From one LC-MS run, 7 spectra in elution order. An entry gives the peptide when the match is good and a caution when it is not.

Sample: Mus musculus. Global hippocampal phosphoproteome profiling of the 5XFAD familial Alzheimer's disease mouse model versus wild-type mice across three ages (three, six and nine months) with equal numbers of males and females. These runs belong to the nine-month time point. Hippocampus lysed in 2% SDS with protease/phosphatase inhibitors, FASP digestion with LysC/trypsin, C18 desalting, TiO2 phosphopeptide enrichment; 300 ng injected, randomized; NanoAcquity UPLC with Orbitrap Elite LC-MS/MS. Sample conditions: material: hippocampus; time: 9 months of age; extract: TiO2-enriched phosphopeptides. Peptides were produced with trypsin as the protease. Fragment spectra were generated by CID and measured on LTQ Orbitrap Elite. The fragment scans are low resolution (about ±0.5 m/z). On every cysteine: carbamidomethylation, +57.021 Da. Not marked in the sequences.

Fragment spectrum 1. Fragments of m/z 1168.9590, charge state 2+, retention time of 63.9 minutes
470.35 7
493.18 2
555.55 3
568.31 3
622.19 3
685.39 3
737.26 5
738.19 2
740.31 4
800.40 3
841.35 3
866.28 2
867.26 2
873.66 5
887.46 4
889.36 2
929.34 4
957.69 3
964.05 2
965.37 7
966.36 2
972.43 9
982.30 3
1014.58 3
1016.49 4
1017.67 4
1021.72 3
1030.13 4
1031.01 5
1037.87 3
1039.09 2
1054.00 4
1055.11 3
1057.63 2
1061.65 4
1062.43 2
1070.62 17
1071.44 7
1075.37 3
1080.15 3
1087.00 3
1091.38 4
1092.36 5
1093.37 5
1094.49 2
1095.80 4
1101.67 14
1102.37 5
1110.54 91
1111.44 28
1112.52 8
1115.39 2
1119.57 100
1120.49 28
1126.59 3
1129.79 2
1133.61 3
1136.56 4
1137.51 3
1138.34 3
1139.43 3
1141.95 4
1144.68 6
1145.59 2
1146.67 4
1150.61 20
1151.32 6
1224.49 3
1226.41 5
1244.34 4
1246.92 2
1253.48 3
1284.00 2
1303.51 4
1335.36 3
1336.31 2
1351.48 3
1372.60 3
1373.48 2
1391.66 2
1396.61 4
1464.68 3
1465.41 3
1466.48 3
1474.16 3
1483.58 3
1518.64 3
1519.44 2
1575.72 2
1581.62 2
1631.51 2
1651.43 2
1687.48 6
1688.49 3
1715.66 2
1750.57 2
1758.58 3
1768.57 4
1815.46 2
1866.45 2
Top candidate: LPS(+79.97)DEDES(+79.97)GTEESDNTPLLK at M+1
Estimated probability: 0.85
Next best: LPS(+79.97)DEDESGT(+79.97)EESDNTPLLK at M+1 (prob. 0.15)
Bonds covered: 8 of 19
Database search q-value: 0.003
Labelled peaks, taking the likeliest candidate: y4 (470.35) | b4 (493.18) | b5 (622.19) | y6 (685.39) | b6 (737.26) | b6+i (738.19) | b7 (866.28) | y8 (887.46) | y9 (1016.49) | b10-H3PO4 (1093.37) | b10-H3PO4+i (1094.49) | p-H3PO4^2 (1119.57) | b12-H3PO4 (1351.48) | y13-H3PO4 (1372.60) | y13-H3PO4+i (1373.48) | y14-H2O (1581.62) | b14 (1651.43) | b16-H3PO4 (1768.57) | b16 (1866.45)

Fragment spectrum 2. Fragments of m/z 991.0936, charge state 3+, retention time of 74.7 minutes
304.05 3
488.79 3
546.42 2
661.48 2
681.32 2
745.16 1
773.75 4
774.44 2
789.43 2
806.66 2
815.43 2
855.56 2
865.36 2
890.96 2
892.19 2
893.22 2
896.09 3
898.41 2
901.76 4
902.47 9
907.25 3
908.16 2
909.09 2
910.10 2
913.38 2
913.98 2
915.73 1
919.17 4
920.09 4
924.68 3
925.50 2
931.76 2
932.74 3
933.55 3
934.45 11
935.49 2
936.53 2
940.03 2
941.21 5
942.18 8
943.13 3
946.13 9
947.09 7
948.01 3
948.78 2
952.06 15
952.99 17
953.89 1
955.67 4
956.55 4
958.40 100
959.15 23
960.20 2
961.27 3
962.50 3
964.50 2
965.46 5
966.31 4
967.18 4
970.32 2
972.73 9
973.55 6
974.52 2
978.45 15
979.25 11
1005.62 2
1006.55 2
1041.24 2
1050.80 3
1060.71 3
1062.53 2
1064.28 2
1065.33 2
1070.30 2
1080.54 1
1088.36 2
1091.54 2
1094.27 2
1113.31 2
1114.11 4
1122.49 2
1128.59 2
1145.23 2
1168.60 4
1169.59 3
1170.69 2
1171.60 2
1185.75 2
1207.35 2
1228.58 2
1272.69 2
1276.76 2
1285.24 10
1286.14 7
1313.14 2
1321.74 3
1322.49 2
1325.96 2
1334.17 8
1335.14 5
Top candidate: AGSISTLDSLDFARYS(+79.97)DDGNRETDER at M+1
Estimated probability: 0.70
Next best: AGSISTLDS(+79.97)LDFARYSDDGNRETDER at M+1 (prob. 0.10)
Labelled peaks, taking the likeliest candidate: y2 (304.05) | y7-NH3 (902.47) | y25-H3PO4^3 (934.45) | y24-H2O^3 (942.18) | p-H3PO4^3 (958.40) | y16-H3PO4^2 (964.50) | y22-H3PO4^2 (1272.69) | b24-H3PO4^2 (1285.24) | y22^2 (1321.74) | b24^2 (1334.17)

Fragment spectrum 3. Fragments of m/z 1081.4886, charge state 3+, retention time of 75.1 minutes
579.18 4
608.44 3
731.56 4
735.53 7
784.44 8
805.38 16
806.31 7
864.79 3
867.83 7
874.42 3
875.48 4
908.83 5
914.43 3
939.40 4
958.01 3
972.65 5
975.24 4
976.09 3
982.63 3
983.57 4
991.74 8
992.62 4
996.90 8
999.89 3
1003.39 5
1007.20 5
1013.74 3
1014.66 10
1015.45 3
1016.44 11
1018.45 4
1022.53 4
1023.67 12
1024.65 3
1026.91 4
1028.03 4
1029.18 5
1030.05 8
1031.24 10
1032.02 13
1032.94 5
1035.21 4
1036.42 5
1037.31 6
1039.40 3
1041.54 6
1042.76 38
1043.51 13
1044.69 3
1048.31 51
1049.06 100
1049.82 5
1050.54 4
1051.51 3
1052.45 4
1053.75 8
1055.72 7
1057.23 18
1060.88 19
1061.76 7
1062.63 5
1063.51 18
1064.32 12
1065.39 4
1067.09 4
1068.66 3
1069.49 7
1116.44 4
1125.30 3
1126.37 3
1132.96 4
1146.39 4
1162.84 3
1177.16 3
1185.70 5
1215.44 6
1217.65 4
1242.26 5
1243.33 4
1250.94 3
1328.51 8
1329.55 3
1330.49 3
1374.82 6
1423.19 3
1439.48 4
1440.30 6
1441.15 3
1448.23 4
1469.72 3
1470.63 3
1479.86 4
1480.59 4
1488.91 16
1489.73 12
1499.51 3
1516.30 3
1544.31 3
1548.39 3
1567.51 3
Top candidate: HQMSCDDIEVLSTGTPLQQES(+79.97)PELYRK at M+1
Estimated probability: 0.85
Bonds covered: 5 of 26
Species: Mus musculus
Labelled peaks: y12^2 or y20-H2O^3 (784.44) | y6 (805.38) | y6+i (806.31) | p-H3PO4^3 (1048.31) | y18^2 (1063.51) | b9 (1116.44) | b10 (1215.44) | b11 (1328.51) | b11+i (1329.55) | y12-H3PO4 (1469.72) | y25^2 (1488.91)

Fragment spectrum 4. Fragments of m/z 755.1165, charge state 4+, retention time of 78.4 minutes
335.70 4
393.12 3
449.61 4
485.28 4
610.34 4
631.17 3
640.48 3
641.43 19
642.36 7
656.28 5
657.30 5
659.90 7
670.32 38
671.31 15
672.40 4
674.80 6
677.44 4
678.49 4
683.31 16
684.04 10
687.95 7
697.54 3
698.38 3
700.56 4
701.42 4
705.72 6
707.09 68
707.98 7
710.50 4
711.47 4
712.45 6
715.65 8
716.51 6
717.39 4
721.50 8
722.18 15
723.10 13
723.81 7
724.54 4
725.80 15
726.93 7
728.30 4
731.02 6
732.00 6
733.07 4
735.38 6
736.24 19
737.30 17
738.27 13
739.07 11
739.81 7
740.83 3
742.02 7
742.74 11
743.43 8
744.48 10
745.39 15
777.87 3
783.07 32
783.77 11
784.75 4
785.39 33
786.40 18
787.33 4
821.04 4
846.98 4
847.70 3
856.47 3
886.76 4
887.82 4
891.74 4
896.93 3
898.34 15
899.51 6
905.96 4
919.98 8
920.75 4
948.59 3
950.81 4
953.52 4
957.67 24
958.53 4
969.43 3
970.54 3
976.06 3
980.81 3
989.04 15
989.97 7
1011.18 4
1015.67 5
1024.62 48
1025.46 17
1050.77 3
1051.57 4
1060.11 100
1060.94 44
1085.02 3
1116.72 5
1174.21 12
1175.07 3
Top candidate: IKEEVLS(+79.97)ESETEAHQDAAALDPDVVIK at M+1
Estimated probability: 0.45
Next best: IKEEVLSES(+79.97)ETEAHQDAAALDPDVVIK at M+1 (prob. 0.25); IKEEVLSESET(+79.97)EAHQDAAALDPDVVIK at M+1 (prob. 0.20)
Species: Mus musculus
Labelled peaks, taking the likeliest candidate: y18^3 (641.43) | y6 (670.32) | y6+i (671.31) | b18^3 (683.31) | b19^3 (707.09) | b6 (712.45) | b14-H3PO4^2 or b21^3 (783.07) | y7 (785.39) | y7+i (786.40) | y8 (898.34) | y8+i (899.51) | b25^3 or y25-H2O^3 (919.98) | b26^3 (957.67) | y9 (969.43) | b17^2 (989.04) | b18^2 (1024.62) | b19^2 (1060.11) | b21^2 (1174.21)

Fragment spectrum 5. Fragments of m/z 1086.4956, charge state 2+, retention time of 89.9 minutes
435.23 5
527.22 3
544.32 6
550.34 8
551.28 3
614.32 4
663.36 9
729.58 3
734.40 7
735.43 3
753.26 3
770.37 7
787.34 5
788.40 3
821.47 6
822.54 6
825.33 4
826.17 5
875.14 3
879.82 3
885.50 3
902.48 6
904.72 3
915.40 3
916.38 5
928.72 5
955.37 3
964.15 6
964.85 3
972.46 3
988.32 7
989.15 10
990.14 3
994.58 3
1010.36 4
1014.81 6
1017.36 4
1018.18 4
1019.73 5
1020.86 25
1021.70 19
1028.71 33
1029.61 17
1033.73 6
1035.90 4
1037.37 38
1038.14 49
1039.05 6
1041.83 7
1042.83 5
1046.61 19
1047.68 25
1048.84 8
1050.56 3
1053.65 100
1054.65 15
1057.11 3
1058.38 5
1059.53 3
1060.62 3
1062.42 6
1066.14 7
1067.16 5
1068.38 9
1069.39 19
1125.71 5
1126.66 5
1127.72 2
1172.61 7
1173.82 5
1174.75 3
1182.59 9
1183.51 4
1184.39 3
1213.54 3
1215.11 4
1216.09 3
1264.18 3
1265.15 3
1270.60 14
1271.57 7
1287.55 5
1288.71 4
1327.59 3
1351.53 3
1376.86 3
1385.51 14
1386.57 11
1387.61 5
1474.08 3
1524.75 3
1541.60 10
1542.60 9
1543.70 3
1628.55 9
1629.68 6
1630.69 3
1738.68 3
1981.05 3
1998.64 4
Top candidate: NMANLSGVN(+0.98)GSPQS(+79.97)ALDFIR
Estimated probability: 0.90
Bonds covered: 10 of 19
Species: Mus musculus
Labelled peaks: y3 (435.23) | b5-NH3 (527.22) | b5 (544.32) | y4 (550.34) | y4+i (551.28) | b6-NH3 (614.32) | y5 (663.36) | y6 (734.40) | y6+i (735.43) | b8-NH3 (770.37) | b8 (787.34) | b8+i (788.40) | b9-NH3 (885.50) | b9 (902.48) | y9-H3PO4 (1028.71) | p-H3PO4^2 (1037.37) | b11 (1046.61) | y11-H3PO4 (1172.61) | y10 (1213.54) | y11 (1270.60) | y12-H3PO4 (1287.55) | y12-H3PO4+i (1288.71) | y12 (1385.51) | y14 (1541.60) | y14+i (1542.60) | y15 (1628.55) | y15+i (1629.68)

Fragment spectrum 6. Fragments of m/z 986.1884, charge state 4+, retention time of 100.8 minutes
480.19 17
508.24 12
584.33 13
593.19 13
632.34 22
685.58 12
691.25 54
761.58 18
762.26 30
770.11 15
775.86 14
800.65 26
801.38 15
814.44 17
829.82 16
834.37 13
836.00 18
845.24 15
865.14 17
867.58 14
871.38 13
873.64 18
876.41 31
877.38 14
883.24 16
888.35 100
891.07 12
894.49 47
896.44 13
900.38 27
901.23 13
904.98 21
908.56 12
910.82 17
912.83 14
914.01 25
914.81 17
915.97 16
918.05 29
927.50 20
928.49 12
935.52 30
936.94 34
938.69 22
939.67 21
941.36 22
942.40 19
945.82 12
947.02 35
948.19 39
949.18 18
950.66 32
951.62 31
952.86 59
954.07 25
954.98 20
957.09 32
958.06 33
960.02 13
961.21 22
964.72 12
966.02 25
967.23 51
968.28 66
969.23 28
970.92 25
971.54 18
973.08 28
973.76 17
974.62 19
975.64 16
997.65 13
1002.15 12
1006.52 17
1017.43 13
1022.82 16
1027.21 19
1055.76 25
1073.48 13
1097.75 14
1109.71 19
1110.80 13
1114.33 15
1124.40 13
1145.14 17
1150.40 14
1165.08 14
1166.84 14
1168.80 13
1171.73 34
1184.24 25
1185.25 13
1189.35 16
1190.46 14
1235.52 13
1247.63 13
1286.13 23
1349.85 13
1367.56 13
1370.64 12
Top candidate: none found

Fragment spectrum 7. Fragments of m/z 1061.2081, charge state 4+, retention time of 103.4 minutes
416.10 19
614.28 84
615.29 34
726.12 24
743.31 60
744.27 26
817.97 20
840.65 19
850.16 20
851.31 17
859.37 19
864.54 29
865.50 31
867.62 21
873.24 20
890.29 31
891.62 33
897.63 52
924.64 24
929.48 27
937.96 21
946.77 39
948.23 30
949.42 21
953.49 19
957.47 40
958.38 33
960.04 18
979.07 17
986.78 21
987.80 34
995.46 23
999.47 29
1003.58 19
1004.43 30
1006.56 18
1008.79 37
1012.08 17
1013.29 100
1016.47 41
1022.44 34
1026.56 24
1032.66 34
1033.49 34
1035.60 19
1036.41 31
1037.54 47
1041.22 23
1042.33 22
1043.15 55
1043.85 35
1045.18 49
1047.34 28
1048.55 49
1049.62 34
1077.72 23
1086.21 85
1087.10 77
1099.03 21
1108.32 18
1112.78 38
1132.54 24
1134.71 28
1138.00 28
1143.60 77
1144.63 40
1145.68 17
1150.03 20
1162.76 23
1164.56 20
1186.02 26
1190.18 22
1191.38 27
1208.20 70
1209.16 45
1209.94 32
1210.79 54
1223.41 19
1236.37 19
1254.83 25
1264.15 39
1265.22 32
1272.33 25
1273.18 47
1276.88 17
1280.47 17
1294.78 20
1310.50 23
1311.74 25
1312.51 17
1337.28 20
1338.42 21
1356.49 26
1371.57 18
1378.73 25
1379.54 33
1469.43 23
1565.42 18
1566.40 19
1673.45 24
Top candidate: DVAGASWGNVS(+79.97)GEEEEEEDGPAVLVEQLTDSAM(+15.99)EPTGPSR at M+1
Estimated probability: 0.50
Next best: DVAGAS(+79.97)WGNVSGEEEEEEDGPAVLVEQLTDSAM(+15.99)EPTGPSR at M+1 (prob. 0.40)
Species: Mus musculus
Labelled peaks, taking the likeliest candidate: y4 (416.10) | y6 (614.28) | y6+i (615.29) | y7 (743.31) | y15^2 (817.97) | y16^2 (867.62) | y8 (890.29) | b10 (957.47) | b11-H3PO4 (1026.56) | p-H3PO4^4 (1036.41) | y10 (1048.55) | y10+i (1049.62) | y21^2 (1086.21) | b21^2 (1112.78) | y22^2 (1143.60) | y23^2 (1208.20) | b24^2 or b25-H3PO4^2 (1254.83) | b13 (1310.50) | y25^2 (1337.28)